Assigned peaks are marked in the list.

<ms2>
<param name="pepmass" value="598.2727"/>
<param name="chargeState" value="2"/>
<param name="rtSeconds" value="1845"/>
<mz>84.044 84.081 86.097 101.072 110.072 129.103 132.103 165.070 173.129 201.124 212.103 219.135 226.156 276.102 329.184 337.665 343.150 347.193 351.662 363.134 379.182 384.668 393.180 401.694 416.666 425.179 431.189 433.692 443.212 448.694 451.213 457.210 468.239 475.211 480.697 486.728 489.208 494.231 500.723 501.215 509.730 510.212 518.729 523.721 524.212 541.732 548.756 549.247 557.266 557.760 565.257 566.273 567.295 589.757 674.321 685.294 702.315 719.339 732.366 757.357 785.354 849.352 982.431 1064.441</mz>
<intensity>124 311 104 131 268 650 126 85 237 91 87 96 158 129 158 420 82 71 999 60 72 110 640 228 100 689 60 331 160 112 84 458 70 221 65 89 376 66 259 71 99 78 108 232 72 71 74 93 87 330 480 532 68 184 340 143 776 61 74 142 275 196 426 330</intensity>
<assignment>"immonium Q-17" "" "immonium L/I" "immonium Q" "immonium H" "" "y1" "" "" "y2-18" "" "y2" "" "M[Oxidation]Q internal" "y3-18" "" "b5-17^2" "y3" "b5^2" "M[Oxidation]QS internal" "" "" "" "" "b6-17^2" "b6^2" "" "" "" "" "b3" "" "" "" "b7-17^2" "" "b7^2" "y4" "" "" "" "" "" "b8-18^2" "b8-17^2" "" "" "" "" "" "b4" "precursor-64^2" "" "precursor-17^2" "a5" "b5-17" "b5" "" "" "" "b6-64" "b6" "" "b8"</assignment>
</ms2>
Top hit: RYMNHM[Oxidation]QSL (confidence 0.99)
PTMs: oxidation on M6
Formula: C49H78N16O15S2
Precursor mass error: +2.9 ppm
Intensity explained: 53%
Backbone bonds with an ion: 6 of 8
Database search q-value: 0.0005
From protein: E3 ubiquitin-protein ligase ARIH1 (ARIH1, Q9Y4X5)
Position in protein: 420-428
Precursor neutral mass: 1194.531 Da
Order not fixed by the main ion series: R1-M3

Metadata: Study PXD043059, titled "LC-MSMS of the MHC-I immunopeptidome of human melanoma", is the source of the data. The sample originates from Homo sapiens. Experimental condition: extract: MHC class I immunoprecipitated peptides. Digestion protocol: none (no protease). The instrument was orbitrap.